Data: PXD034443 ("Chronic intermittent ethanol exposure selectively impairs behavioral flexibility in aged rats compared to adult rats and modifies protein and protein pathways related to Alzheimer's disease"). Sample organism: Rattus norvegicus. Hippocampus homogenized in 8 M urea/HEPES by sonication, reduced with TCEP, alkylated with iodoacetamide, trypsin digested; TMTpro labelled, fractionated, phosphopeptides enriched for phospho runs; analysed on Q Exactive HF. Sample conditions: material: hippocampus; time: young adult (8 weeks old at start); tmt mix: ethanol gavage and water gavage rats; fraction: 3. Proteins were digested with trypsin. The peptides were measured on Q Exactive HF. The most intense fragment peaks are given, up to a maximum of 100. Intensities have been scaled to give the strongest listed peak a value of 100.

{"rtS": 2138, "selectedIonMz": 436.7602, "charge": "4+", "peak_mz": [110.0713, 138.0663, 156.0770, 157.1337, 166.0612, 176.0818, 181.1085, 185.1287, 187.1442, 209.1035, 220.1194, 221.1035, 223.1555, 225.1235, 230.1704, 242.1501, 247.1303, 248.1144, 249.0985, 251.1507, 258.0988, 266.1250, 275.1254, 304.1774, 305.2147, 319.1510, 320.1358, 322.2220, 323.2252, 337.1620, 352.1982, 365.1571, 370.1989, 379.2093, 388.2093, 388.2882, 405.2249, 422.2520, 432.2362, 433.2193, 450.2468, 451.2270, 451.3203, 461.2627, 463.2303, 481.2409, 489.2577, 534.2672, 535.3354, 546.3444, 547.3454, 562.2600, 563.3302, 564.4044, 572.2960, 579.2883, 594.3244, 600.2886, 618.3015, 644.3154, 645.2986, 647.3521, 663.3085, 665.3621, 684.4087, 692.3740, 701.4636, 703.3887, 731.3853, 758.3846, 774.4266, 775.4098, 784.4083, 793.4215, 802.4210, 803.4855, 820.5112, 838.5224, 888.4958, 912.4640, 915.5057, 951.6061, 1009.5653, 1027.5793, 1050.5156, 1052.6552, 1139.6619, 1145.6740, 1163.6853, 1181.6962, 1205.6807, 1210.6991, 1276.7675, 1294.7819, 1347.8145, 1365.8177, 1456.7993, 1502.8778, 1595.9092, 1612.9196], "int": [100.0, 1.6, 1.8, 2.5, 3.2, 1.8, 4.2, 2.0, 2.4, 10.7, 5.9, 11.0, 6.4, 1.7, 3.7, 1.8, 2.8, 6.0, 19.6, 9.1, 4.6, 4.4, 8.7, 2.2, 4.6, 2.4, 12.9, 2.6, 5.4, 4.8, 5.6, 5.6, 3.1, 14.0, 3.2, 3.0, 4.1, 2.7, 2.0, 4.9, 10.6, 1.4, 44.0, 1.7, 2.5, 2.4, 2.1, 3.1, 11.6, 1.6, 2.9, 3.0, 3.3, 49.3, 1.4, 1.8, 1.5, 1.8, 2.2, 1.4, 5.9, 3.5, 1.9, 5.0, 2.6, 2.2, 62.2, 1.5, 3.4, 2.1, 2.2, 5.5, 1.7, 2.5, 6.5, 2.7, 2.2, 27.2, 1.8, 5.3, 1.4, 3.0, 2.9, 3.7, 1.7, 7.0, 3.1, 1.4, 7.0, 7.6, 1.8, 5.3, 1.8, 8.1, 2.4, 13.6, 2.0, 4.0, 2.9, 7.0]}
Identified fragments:
- 110.0713: H immonium
- 701.4636: y3
- 564.4044: y2
- 451.3203: y1
- 838.5224: y4
- 379.2093: b3
- 1365.8177: y9
- 535.3354: a5
- 209.1035: int(HA)
- 450.2468: b4
- 251.1507: int(IH)
- 275.1254: int(HH)
- 1294.7819: y8
- 1181.6962: y7
- 1612.9196: y11-H2O
- 1163.6853: y7-H2O
- 1052.6552: y6
- 223.1555: int(IH-CO)
- 352.1982: int(TIH)
- 775.4098: b7-H2O
- 433.2193: b4-NH3
- 337.1620: int(QHA)
- 305.2147: cleaved tag
- 266.1250: int(QH)
- 181.1085: int(HA-CO)
- 1502.8778: y10
- 647.3521: b11++
- 563.3302: b5
- 388.2093: b7-H2O++
- 951.6061: y5
- 247.1303: int(HH-CO)
- 422.2520: a4
- 157.1337: int(AL-CO)
- 793.4215: b7
- 1347.8145: y9-H2O
- 481.2409: int(ETIH)
- 692.3740: b6
- 820.5112: y4-H2O
- 489.2577: int(TIHH)
- 185.1287: int(AL)
- 432.2362: b4-H2O
- 888.4958: b8-H2O
- 1276.7675: y8-H2O
- 242.1501: b2
- 225.1235: b2-NH3
- 451.2270: int(HALE)
Top hit: IQHALETIHHLK[TMTpro] (confidence 99%)
Modifications: a TMTpro tag on K12 | Formula: C73[13C]7H131N21[15N]2O20 | Mass error: +0.0 ppm | Explained intensity: 72% | Cleavages seen: 10 of 11 | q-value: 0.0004